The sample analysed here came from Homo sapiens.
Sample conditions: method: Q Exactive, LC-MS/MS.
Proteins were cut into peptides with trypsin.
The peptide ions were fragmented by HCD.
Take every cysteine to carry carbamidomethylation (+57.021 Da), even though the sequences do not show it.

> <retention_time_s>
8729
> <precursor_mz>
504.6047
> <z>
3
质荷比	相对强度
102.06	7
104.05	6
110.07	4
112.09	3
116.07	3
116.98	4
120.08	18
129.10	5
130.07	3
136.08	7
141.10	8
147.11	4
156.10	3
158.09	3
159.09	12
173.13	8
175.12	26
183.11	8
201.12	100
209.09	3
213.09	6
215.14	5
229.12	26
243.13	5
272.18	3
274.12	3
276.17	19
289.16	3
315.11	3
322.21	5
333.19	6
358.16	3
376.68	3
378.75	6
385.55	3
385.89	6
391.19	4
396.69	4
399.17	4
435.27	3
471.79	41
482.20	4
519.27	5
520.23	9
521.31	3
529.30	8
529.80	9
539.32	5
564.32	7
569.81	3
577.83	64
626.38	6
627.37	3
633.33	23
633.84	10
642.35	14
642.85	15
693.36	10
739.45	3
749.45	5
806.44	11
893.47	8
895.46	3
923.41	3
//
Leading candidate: DLEPDWLAQLRR (secure)
PTMs: none
Elemental formula: C67H106N20O20
Calculated mass: 1510.7892 Da
Mass error: +2.0 ppm
Share of listed intensity explained: 59%
Source protein: Protein transport protein Sec16B (SEC16B, Q96JE7)
Position in protein: 695-706
Species: Homo sapiens
Identified fragments:
y1 175.12
y5++ 322.21
y6++ 378.75
y7++ 471.79
y8++ 529.30
y9++ 577.83
y9+++ 385.55
y10++ 642.35
b2 229.12
b3 358.16
y1-NH3 158.09
y5-NH3 626.38
a2 201.12
PD internal 213.09
LE-CO internal 215.14
LE internal 243.13
PDW internal 399.17
imm(E) 102.06
imm(R-NH3) 112.09
imm(W) 159.09
y8++ 13C 529.80
y10++ 13C 642.85